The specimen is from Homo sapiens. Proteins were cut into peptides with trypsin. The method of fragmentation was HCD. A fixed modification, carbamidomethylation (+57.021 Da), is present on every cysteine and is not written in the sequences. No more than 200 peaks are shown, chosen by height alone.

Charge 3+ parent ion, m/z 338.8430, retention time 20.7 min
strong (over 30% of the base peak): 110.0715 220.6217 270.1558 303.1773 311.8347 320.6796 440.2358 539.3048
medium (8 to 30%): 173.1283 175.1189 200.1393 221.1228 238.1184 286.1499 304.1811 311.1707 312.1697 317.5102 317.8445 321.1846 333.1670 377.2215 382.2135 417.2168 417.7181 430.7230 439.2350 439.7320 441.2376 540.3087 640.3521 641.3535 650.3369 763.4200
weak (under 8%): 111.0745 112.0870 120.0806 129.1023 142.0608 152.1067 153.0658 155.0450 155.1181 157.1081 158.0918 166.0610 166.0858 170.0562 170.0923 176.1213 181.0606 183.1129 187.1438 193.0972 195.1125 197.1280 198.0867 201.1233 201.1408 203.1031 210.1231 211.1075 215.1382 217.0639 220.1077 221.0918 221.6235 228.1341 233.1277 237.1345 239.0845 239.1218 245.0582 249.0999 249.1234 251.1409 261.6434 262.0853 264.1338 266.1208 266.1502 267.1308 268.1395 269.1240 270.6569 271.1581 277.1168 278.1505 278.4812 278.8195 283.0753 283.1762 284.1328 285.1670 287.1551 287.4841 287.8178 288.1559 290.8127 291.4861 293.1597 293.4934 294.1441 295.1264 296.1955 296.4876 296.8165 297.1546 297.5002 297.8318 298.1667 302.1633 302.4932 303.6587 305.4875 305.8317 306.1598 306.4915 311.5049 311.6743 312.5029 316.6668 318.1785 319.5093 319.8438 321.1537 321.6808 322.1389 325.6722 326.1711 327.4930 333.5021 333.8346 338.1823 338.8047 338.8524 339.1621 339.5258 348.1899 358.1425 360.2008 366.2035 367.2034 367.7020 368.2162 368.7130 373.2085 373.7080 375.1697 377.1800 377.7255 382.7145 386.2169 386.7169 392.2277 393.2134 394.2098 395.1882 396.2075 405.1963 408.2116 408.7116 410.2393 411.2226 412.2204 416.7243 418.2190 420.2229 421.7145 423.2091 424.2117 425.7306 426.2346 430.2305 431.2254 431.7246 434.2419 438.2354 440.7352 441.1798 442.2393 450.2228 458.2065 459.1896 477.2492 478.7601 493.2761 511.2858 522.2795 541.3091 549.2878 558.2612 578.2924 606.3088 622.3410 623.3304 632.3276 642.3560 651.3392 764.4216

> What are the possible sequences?
M(ox)NLTVHQR
Reliability: very high, 99%

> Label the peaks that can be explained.
110.0715 -> imm(H), 111.0745 -> imm(H) isotope, 112.0870 -> imm(R-NH3), 157.1081 -> y(1)-H2O, 158.0918 -> y(1)-NH3, 173.1283 -> internal TV-CO, 175.1189 -> y(1), 176.1213 -> y(1) isotope, 183.1129 -> internal TV-H2O, 187.1438 -> internal LT-CO, 197.1280 -> internal LT-H2O, 198.0867 -> b(2)-CH4SO, 200.1393 -> internal NL-CO, 201.1233 -> internal TV, 201.1408 -> internal NL-CO isotope, 215.1382 -> internal LT, 220.6217 -> y(3)(2+), 221.1228 -> y(3)(2+) isotope, 221.6235 -> y(3)(2+) 2nd isotope, 228.1341 -> internal NL, 237.1345 -> internal VH, 245.0582 -> b(2)-NH3, 261.6434 -> y(4)-NH3(2+), 262.0853 -> b(2), 270.1558 -> y(4)(2+), 270.6569 -> y(4)(2+) isotope, 271.1581 -> y(4)(2+) 2nd isotope, 285.1670 -> y(2)-H2O, 286.1499 -> y(2)-NH3, 287.1551 -> y(2)-NH3 isotope, 303.1773 -> y(2), 304.1811 -> y(2) isotope, 311.1707 -> b(3)-CH4SO, 317.5102 -> precursor-CH4SO(3+), 317.8445 -> precursor-CH4SO(3+) isotope, 318.1785 -> precursor-CH4SO(3+) 2nd isotope, 320.6796 -> y(5)(2+), 321.1846 -> y(5)(2+) isotope, 333.1670 -> precursor-NH3(3+), 333.5021 -> precursor-NH3(3+) isotope, 333.8346 -> precursor-NH3(3+) 2nd isotope, 338.1823 -> internal TVH, 358.1425 -> b(3)-NH3, 368.2162 -> y(6)-H2O(2+), 375.1697 -> b(3), 377.2215 -> y(6)(2+), 377.7255 -> y(6)(2+) isotope, 412.2204 -> b(4)-CH4SO, 423.2091 -> y(3)-NH3, 424.2117 -> y(3)-NH3 isotope, 425.7306 -> y(7)-NH3(2+), 426.2346 -> y(7)-NH3(2+) isotope, 434.2419 -> y(7)(2+), 440.2358 -> y(3), 441.2376 -> y(3) isotope, 442.2393 -> y(3) 2nd isotope, 458.2065 -> b(4)-H2O, 459.1896 -> b(4)-NH3, 511.2858 -> b(5)-CH4SO, 522.2795 -> y(4)-NH3, 539.3048 -> y(4), 540.3087 -> y(4) isotope, 541.3091 -> y(4) 2nd isotope, 558.2612 -> b(5)-NH3, 622.3410 -> y(5)-H2O, 623.3304 -> y(5)-NH3, 640.3521 -> y(5), 641.3535 -> y(5) isotope, 642.3560 -> y(5) 2nd isotope

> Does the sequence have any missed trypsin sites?
None were missed.